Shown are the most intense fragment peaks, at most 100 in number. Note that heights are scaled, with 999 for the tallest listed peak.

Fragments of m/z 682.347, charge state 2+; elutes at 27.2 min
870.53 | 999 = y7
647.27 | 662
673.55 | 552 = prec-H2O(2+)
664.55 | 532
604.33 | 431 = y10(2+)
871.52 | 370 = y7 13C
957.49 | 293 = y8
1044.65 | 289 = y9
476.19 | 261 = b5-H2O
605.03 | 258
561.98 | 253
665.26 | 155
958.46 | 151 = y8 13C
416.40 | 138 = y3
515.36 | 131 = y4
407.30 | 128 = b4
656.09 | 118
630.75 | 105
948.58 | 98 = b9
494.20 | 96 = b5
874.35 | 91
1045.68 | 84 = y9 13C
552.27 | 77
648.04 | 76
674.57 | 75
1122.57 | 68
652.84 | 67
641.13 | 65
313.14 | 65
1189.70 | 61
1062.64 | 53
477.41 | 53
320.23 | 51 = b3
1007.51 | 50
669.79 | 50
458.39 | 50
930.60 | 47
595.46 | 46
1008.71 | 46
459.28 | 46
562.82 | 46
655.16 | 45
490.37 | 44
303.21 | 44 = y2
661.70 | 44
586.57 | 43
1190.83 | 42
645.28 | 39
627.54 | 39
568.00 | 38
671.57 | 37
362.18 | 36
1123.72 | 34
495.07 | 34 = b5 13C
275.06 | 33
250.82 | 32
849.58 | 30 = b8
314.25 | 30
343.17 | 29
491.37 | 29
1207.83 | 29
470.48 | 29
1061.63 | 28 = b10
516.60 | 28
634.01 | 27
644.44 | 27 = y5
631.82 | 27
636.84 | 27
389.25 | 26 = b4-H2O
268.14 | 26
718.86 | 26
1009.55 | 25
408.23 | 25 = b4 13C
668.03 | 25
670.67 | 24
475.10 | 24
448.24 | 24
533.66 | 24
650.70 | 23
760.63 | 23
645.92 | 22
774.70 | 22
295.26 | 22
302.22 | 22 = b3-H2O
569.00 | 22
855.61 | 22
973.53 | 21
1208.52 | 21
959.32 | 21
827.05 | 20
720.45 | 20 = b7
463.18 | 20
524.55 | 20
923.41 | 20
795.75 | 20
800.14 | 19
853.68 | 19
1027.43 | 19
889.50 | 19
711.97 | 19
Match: GVYSSPEEVLQR (very strong, 99%)
Matched intensity: 49% | Order not fixed by the main ion series: G1-V2, P6-E7, Q11-R12

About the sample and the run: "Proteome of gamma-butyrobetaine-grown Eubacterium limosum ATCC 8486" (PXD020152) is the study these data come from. organism=Eubacterium limosum. Conditions of this sample: strain: ATCC 8486; genome: CP019962.1; material: cells; treatment: gamma-butyrobetaine as growth substrate; dose: 50 mM; medium: defined anaerobic low salt medium. Proteins were proteolysed with trypsin. Spectra were acquired on Orbitrap Fusion. Low-resolution MS/MS; allow 0.5 m/z on fragment masses.